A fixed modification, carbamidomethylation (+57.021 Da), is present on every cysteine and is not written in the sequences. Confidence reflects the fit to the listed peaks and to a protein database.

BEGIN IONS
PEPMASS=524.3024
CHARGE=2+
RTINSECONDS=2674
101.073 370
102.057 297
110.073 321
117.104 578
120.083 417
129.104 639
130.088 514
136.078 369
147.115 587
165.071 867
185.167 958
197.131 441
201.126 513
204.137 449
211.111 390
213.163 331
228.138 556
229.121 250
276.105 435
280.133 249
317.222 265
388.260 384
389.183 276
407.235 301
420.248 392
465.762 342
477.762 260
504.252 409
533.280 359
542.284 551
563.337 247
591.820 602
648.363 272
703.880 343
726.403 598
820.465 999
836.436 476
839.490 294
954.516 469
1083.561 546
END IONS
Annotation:
147.12 y1 +K
204.14 y2 +G
317.22 y3 +I
388.26 y4 +A
820.47 y8
228.14 b2 +VQ
129.10 y1-H2O
130.09 y1-NH3
465.76 y9-H2O^2
211.11 b2-NH3
101.07 imm Q
120.08 imm F
Plausible peptides:
- VQDAFVAIGK, 0.99
Matched intensity: 33%
Order not shown by the fragments: V1-Q2, D3-V6

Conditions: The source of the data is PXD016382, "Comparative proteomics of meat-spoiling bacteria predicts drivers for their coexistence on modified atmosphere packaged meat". Experimental condition: material: bacterial cells; medium: meat simulation medium; time: exponential growth phase. The enzyme used for digestion was trypsin. Peptides were fragmented with HCD and the spectra were recorded on Q Exactive HF-X.